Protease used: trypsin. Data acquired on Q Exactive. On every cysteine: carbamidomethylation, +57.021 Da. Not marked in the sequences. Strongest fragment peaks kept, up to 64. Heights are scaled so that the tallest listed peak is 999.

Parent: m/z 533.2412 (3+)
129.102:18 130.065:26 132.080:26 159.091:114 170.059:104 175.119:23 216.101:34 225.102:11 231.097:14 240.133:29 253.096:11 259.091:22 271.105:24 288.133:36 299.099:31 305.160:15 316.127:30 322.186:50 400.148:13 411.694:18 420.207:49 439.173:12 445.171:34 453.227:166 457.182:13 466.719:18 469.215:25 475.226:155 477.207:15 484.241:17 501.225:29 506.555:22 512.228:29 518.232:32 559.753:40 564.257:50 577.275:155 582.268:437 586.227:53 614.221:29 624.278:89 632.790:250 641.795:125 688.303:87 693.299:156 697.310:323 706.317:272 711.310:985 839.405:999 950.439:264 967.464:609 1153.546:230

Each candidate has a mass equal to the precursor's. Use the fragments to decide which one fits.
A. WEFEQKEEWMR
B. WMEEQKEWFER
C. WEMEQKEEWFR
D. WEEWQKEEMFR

Answer: D

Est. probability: 0.99
Annotation: 159.091 = W immonium | 175.119 = y1 | 231.097 = internal-EE-CO | 259.091 = internal-EE | 288.133 = a2 | 305.160 = y2-NH3 | 316.127 = b2 | 322.186 = y2 | 411.694 = y6-NH3++ | 420.207 = y6++ | 445.171 = b3 | 453.227 = y3 | 475.226 = y7-H2O++ | 564.257 = y4-H2O | 577.275 = y8++ | 582.268 = y4 | 632.790 = y9-H2O++ | 641.795 = y9++ | 693.299 = y5-H2O | 697.310 = y10-H2O++ | 706.317 = y10++ | 711.310 = y5 | 839.405 = y6 | 950.439 = y7-NH3 | 967.464 = y7 | 1153.546 = y8